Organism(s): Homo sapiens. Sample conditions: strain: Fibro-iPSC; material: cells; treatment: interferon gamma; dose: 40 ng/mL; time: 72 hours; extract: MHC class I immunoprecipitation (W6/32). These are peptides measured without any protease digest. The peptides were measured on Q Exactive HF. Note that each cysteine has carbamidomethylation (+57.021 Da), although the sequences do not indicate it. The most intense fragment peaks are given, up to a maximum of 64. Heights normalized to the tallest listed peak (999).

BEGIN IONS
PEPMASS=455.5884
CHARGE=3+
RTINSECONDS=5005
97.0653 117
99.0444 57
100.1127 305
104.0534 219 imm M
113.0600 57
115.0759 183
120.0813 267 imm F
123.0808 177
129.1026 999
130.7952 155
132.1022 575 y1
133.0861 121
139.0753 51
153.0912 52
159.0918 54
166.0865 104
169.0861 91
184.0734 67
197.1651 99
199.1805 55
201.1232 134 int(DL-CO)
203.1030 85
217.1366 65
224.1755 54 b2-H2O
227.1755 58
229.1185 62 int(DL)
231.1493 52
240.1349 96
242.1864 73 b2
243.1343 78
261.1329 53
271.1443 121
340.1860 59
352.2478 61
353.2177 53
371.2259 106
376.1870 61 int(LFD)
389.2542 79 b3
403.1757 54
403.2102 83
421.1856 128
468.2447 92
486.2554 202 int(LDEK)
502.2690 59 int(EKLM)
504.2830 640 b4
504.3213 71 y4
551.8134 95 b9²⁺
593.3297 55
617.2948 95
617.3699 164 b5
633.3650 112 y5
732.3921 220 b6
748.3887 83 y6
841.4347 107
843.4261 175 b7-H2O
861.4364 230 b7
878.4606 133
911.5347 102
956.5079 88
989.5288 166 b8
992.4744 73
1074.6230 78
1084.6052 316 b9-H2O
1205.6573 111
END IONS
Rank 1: KLFDLDEKLML
Reliability: 99%
Chemical formula: C63H105N13O18S
Calculated monoisotopic mass: 1363.7421 Da
Matched intensity: 46%
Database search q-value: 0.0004
From protein: Protein SAAL1 (SAAL1, Q96ER3)
Protein positions: 209-219
Observed mass: 1363.743 Da
Residues the ladder does not order: K1-L2